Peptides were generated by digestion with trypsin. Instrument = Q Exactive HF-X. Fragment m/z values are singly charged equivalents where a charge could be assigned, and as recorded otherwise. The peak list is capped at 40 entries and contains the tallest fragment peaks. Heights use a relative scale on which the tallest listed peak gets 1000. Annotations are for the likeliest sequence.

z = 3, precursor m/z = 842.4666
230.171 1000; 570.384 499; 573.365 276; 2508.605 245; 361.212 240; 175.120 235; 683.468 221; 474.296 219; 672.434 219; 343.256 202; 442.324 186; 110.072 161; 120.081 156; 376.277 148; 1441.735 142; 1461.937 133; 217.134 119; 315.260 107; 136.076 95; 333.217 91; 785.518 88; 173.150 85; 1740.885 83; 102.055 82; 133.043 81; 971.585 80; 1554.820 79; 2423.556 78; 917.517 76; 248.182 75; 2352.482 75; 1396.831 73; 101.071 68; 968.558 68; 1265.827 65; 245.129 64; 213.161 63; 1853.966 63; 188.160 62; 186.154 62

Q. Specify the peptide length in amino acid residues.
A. The peptide is 18 residues long.

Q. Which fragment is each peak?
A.
  175.120 y1 +R
  968.558 y5
  1441.735 y10
  1554.820 y11 +I
  1740.885 y13 +GE
  1853.966 y14 +L
  361.212 b1 +[TMT6plex]-M
  474.296 b2 +I
  573.365 b3 +V
  672.434 b4 +V
  785.518 b5 +L
  971.585 b7 +GE
  333.217 a1
  102.055 immonium E
  133.043 immonium C(cam)
  136.076 immonium Y
  230.171 tag ion

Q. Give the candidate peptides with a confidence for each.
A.
1. [TMT6plex]-MIVVLGEIGGTEEYK[TMT6plex]IC[Carbamidomethyl]R 99%